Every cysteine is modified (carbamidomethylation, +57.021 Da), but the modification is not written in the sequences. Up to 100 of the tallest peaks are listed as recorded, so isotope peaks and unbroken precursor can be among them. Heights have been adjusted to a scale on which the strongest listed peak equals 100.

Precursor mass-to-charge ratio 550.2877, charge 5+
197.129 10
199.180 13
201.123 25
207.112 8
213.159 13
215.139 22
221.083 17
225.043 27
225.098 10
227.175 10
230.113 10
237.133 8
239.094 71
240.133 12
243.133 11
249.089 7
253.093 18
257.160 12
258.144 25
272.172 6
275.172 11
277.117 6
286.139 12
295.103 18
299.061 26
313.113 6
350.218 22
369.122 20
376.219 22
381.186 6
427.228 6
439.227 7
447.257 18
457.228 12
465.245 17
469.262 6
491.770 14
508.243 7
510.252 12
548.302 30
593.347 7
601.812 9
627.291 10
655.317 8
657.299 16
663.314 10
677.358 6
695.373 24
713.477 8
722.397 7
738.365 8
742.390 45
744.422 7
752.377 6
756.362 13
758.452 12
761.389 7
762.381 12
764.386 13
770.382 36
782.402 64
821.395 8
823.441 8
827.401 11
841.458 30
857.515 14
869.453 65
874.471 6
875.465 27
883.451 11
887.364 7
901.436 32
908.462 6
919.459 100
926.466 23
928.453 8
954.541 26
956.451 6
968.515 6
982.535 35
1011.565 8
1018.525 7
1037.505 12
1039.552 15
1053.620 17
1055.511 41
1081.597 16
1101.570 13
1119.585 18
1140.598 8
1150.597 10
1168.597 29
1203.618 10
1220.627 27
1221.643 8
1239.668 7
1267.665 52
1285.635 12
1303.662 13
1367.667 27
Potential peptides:
1. VIHDKFEIVEGLM(ox)TTVHSFTATQK - 0.99
Chemical formula: C123H195N31O38S; Theoretical neutral mass: 2746.4000 Da; Precursor mass error: +0.8 ppm; Cleavages seen: 19 of 23; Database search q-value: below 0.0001; Order not shown by the fragments: V1-I2, F6-E7, E10-G11, Q23-K24
Interpreted peaks:
* 201.123 = internal-TV
* 213.159 = b2
* 215.139 = internal-EI-CO
* 225.098 = internal-HS
* 230.113 = internal-TQ
* 237.133 = internal-VH
* 243.133 = internal-EI
* 249.089 = internal-M(ox)T
* 253.093 = internal-HD
* 257.160 = y2-H2O
* 258.144 = y2-NH3
* 275.172 = y2
* 277.117 = internal-FE
* 286.139 = internal-VEG
* 350.218 = b3
* 376.219 = y3
* 381.186 = internal-HDK
* 439.227 = internal-TTVH
* 447.257 = y4
* 465.245 = b4
* 491.770 = b8²⁺
* 548.302 = y5
* 593.347 = b5
* 601.812 = y11-H2O²⁺
* 677.358 = y6-H2O
* 695.373 = y6
* 722.397 = b6-H2O
* 764.386 = b13²⁺
* 782.402 = y7
* 841.458 = a7
* 869.453 = b7
* 883.451 = y16²⁺
* 919.459 = y8
* 954.541 = a8
* 982.535 = b8
* 1018.525 = y9
* 1081.597 = b9
* 1101.570 = y10-H2O
* 1119.585 = y10
* 1220.627 = y11
* 1239.668 = a11
* 1267.665 = b11
* 1303.662 = y12-CH4SO
* 1367.667 = y12

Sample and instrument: Species sampled: Schistosoma mansoni. Proteolysis was carried out with trypsin.